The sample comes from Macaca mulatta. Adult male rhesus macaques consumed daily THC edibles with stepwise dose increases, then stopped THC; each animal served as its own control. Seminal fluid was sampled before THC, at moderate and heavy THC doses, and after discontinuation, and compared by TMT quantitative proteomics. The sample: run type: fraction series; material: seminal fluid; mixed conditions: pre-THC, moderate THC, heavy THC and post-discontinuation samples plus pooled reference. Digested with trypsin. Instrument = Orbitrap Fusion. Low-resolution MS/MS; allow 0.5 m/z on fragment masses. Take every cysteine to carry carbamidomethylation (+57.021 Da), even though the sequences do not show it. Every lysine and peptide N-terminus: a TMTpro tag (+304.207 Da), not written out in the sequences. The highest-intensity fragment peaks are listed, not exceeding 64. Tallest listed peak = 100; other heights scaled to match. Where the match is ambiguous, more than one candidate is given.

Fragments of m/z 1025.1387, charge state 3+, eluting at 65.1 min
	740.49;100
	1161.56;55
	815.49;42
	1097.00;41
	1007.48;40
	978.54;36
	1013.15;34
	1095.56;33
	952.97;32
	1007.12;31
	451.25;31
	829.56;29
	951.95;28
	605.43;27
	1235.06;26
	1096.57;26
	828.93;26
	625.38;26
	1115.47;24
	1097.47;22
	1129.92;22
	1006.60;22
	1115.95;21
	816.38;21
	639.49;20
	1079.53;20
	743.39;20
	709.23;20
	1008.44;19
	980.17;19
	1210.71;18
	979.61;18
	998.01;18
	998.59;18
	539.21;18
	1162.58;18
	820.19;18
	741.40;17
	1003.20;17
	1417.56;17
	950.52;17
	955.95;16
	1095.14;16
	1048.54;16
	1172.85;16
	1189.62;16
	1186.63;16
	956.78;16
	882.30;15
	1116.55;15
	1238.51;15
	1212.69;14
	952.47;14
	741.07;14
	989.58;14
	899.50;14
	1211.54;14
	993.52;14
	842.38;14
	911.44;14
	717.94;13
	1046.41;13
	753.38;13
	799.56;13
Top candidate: GNEPIYTSTQEDCIN(deam)SCCSTK
Confidence: high
Not ruled out: none in contention
Chemical formula: C113[13C]14H203N29[15N]4O48S3
Monoisotopic mass: 3072.3971 Da
Mass error: -0.9 ppm
Explained intensity: 31%
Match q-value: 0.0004
Species: Macaca mulatta
Peak identities: y1 (451.25); y3 (639.49); y4 (799.56); y6 (1046.41); y7 (1161.56); y9(2+) (717.94); y14(2+) (998.01); y15(2+) (1048.54); y16(2+) (1129.92); y17(2+) (1186.63); y18(2+) (1235.06); b3 (605.43); b5 (815.49); b6 (978.54); b7 (1079.53); a6 (950.52); b5+i (816.38); b6+i (979.61); y7+i (1162.58)